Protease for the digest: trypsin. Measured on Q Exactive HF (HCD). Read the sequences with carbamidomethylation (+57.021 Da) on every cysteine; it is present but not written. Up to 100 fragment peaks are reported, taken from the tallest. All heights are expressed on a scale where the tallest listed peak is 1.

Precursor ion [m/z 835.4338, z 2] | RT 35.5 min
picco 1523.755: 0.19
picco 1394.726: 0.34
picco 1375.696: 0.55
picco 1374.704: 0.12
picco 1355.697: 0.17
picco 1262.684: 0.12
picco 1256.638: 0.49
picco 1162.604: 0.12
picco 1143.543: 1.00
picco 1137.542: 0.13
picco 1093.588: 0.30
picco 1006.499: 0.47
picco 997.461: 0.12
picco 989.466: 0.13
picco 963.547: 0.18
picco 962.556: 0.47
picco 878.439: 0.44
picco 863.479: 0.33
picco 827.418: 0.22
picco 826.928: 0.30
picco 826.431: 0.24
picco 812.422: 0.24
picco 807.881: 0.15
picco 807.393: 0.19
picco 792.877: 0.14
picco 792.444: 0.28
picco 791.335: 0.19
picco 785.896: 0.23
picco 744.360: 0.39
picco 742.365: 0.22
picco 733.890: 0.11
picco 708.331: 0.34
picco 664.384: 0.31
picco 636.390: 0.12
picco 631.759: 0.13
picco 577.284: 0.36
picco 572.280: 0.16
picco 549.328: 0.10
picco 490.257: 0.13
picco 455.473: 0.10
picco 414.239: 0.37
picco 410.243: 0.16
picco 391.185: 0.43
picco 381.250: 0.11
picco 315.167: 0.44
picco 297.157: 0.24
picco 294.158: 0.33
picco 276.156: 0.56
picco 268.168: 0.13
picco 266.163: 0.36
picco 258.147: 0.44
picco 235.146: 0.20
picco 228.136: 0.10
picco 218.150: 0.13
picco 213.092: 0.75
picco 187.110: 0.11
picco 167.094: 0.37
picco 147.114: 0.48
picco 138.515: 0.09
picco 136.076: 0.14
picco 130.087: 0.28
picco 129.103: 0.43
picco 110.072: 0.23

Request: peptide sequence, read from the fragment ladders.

The precursor has m/z 835.4338 and charge 2+, which gives a neutral mass of 1668.853 Da.

The y series is read from the C-terminus and starts from water plus a proton (19.018):
y1 147.114: +128.096 = K
y2 276.156: +129.042 = E
y3 391.185: +115.029 = D
y4 490.257: +99.072 = V
y5 577.284: +87.027 = S
y6 708.331: +131.047 = M
y7 807.393: +99.062 = V
y8 878.439: +71.046 = A
y9 1006.499: +128.060 = Q
y10 1143.543: +137.044 = H
y11 1256.638: +113.095 = L/I
y12 1355.697: +99.059 = V
Subtract the last y ion from the whole peptide (MH+): 314.16 = possibly K + W

Stepping through the b ions from the N-terminus, beginning from a proton (1.007):
b2 187.110: +186.103 = possibly S + V
b3 315.167: +128.057 = Q
b4 414.239: +99.072 = V
b6 664.384: +250.145 = possibly H + L/I
b7 792.444: +128.060 = Q
b8 863.479: +71.035 = A
b9 962.556: +99.077 = V
b10 1093.588: +131.032 = M
b? 1394.726: +301.138 = unidentified residues
b? 1523.755: +129.029 = E
Going from the last b ion to the whole peptide (MH+ minus water): 128.09 = K

Sequence with mass gaps: [186.103 Da]QVLHQAVMSVDEK. I and L are not distinguished.

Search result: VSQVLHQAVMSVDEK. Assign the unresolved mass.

Gap 186.103 -> VS (186.100)
Total: 1668.851 Da calculated, 1668.853 Da from the precursor.

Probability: 99%
Peak annotations:
m/z 110.072: immonium H
m/z 129.103: y1-H2O
m/z 130.087: y1-NH3
m/z 147.114: y1
m/z 187.110: b2
m/z 228.136: int QV
m/z 258.147: y2-H2O
m/z 276.156: y2
m/z 297.157: b3-H2O
m/z 315.167: b3
m/z 391.185: y3
m/z 414.239: b4
m/z 490.257: y4
m/z 572.280: y10++
m/z 577.284: y5
m/z 636.390: a6
m/z 664.384: b6
m/z 708.331: y6
m/z 785.896: y14++
m/z 792.444: b7
m/z 807.393: y7
m/z 826.431: precursor-H2O++
m/z 826.928: precursor-NH3++
m/z 863.479: b8
m/z 878.439: y8
m/z 962.556: b9
m/z 989.466: y9-NH3
m/z 1006.499: y9
m/z 1093.588: b10
m/z 1143.543: y10
m/z 1162.604: b11-H2O
m/z 1256.638: y11
m/z 1262.684: b12-NH3
m/z 1355.697: y12
m/z 1394.726: b13
m/z 1523.755: b14